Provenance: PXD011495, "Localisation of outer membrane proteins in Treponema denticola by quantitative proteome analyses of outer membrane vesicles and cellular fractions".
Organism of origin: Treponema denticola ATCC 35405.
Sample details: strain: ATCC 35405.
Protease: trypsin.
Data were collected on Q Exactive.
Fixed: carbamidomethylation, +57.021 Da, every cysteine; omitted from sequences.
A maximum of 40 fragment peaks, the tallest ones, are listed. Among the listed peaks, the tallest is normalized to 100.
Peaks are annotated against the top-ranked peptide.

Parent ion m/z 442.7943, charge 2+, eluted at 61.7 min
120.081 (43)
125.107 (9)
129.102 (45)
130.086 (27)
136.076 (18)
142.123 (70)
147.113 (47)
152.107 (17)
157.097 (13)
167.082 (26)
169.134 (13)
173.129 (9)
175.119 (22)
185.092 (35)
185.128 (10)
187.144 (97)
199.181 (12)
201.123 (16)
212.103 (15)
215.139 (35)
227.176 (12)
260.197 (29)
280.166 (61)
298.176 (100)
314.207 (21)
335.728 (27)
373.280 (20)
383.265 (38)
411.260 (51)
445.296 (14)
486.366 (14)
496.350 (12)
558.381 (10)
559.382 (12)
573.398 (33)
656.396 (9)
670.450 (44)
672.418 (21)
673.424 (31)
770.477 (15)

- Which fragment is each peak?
  147.113 y1
260.197 y2
373.280 y3
486.366 y4
573.398 y5
670.450 y6
335.728 y6++
215.139 b2
129.102 y1-H2O
130.086 y1-NH3
187.144 a2
280.166 internal-PSL-H2O
298.176 internal-PSL
314.207 internal-SLL
411.260 internal-PSLL

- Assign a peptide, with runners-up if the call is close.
  ITPSLLLK (confidence 99%)

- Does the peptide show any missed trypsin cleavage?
  Missed sites: 0.

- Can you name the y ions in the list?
  y1, y2, y3, y4, y5 and y6.

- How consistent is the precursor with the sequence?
  The error is -0.2 ppm relative to the theoretical m/z of 442.7944.

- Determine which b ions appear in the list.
  b2.